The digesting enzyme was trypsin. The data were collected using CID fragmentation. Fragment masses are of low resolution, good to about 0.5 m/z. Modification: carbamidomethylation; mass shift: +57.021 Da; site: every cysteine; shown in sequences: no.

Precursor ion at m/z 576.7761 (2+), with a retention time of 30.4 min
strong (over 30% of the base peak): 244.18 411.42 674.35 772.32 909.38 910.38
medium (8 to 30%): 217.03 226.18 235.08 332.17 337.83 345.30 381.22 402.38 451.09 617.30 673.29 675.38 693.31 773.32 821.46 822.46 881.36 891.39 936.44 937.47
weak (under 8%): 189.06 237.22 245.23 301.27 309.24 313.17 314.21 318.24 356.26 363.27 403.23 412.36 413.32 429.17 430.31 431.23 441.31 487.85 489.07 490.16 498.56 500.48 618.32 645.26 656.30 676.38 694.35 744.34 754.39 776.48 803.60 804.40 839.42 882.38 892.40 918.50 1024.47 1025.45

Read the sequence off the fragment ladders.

Taking the precursor at m/z 576.7761 with its charge of 2+, we get a neutral mass of 1151.538 Da.

y series read C-terminus first; origin at water plus a proton (19.018):
y2 244.18: +225.16 = a gap that could be K/Q + P
y3 381.22: +137.04 = H
y5 617.30: +236.08 = a gap that could be H + V
y6 674.35: +57.05 = G
y7 821.46: +147.11 = F
y8 936.44: +114.98 = D
Last y -> MH+ (whole peptide): 216.10 = a gap that could be D + T, or E + S

b series, read from the N-terminus, beginning at a proton (1.007):
b2 217.03: +216.02 = a gap that could be D + T, or E + S
b3 332.17: +115.14 = D
b? 673.29: +341.12 = residues not identified by this step
b? 772.32: +99.03 = V
b? 909.38: +137.06 = H
The last b ion falls 225.15 short of MH+ minus water, which corresponds to a gap that could be K/Q + P

The complement of y 617.30 lies 137.04 from b 673.29: H

So far the sequence reads <gap 216.02>DFGHVH<gap 225.16>, with masses in place of the unread parts.

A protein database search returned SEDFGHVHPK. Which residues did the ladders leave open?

The gap of 216.02 is SE, calculated 216.075.
The gap of 225.16 is PK, calculated 225.148.
Its calculated mass is 1151.536 Da, and the precursor gives 1151.538.

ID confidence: 99%
Assigned peaks:
* 189.06 = a2
* 217.03 = b2
* 226.18 = y2-H2O
* 244.18 = y2
* 309.24 = y5²⁺
* 314.21 = b3-H2O
* 332.17 = b3
* 337.83 = y6²⁺
* 363.27 = y3-H2O
* 381.22 = y3
* 411.42 = y7²⁺
* 451.09 = a4
* 617.30 = y5
* 618.32 = y5 iso1
* 645.26 = a6
* 673.29 = b6
* 674.35 = y6
* 675.38 = y6 iso1
* 744.34 = a7
* 754.39 = b7-H2O
* 772.32 = b7
* 773.32 = b7 iso1
* 821.46 = y7
* 822.46 = y7 iso1
* 881.36 = a8
* 891.39 = b8-H2O
* 892.40 = b8-H2O iso1
* 909.38 = b8
* 910.38 = b8 iso1
* 918.50 = y8-H2O
* 936.44 = y8
* 937.47 = y8 iso1